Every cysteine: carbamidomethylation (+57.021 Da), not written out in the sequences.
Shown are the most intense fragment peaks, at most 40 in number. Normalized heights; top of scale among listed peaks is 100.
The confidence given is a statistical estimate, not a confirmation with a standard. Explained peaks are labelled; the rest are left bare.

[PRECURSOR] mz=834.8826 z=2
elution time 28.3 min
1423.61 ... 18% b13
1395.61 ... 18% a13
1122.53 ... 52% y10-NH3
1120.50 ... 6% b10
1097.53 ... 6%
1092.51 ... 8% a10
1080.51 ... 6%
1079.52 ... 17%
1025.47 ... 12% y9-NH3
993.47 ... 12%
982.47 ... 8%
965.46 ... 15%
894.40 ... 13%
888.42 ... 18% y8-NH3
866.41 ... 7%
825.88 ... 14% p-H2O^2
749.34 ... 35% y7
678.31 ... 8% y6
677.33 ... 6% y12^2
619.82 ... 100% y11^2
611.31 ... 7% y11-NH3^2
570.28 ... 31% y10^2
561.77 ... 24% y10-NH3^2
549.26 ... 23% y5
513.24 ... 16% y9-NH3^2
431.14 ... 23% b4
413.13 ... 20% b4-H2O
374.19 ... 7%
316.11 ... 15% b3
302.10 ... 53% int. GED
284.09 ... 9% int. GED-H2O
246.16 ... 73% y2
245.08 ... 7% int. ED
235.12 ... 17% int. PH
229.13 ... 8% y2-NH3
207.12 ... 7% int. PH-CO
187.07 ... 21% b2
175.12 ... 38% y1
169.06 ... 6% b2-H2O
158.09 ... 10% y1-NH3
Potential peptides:
#1 [Acetyl]-SGEDVPHRAESSEAR, probability 0.99
Modified residues: acetylation on the N-terminus | Calculated monoisotopic mass: 1667.7499 Da | Share of listed intensity explained: 89% | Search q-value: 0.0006 | Protein match: 26S proteasome non-ATPase regulatory subunit 9 (Psmd9, Q9CR00) | Protein positions: 2-16 | Observed mass: 1667.751 Da | Residues the ladder does not order: S1-G2, P6-R8, S11-E13

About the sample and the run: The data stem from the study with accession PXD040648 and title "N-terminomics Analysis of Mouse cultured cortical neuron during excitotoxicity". Sample from Mus musculus. Recorded for this sample: strain: C57BL/6; material: primary cortical neurons (embryonic, 7 days in vitro); medium: neurobasal medium with B27; extract: N-terminal peptide enrichment (TAILS); fraction: fraction 1. Proteolytic enzyme: trypsin. Note that the data were acquired on LTQ Orbitrap with HCD fragmentation.